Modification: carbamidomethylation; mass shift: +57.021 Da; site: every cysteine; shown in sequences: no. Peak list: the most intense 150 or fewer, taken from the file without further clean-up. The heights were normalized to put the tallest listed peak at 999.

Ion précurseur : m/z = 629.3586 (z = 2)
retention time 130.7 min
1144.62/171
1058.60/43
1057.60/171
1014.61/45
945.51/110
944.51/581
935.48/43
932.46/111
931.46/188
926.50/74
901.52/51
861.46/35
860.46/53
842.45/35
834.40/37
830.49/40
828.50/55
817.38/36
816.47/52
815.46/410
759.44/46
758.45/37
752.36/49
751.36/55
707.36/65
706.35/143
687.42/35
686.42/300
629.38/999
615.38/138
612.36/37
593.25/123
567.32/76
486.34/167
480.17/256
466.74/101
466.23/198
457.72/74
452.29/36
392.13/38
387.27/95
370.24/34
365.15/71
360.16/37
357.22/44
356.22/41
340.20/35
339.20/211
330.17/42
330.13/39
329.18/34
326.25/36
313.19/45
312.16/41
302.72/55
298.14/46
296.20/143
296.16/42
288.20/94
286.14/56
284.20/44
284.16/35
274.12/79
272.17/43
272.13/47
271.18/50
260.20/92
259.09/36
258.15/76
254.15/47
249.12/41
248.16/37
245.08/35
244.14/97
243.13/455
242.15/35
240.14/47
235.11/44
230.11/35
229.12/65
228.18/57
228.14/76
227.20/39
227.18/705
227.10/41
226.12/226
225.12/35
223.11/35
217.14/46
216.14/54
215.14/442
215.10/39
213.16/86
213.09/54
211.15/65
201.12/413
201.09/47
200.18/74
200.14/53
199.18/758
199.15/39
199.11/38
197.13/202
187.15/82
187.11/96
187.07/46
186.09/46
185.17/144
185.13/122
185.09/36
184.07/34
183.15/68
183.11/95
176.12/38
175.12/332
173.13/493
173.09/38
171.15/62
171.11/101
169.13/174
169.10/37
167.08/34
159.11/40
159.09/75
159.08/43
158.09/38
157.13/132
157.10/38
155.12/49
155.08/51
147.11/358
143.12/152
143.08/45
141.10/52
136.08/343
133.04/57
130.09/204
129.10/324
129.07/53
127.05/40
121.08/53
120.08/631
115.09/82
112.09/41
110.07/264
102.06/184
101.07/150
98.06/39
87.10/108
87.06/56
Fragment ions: 102.06 [Imm-E], 112.09 [Imm-R-NH3], 158.09 [y1-NH3], 173.13 [a2], 175.12 [y1], 176.12 [y1+i], 183.11 [b2-H2O], 201.12 [b2], 271.18 [y2-NH3], 288.20 [y2], 296.20 [b3-H2O], 330.13 [int. EEA], 370.24 [y3-NH3], 387.27 [y3], 486.34 [y4], 615.38 [y5], 686.42 [y6], 687.42 [y6+i], 815.46 [y7], 816.47 [y7+i], 926.50 [y8-H2O], 944.51 [y8], 945.51 [y8+i], 1057.60 [y9], 1058.60 [y9+i], 1144.62 [y10]
Matches:
#1 LSIEEAEVVLR (confidence 99%)
Modifications: none; Elemental formula: C55H96N14O19; Observed mass: 1256.703 Da

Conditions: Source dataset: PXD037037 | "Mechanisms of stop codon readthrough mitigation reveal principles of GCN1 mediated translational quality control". Species in the dataset: Caenorhabditis elegans and Homo sapiens. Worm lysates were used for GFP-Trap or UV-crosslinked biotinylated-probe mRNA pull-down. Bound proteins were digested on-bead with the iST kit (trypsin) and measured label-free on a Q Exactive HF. The digesting enzyme was trypsin. The fragmentation method was HCD, and the measurements were made on Q Exactive HF.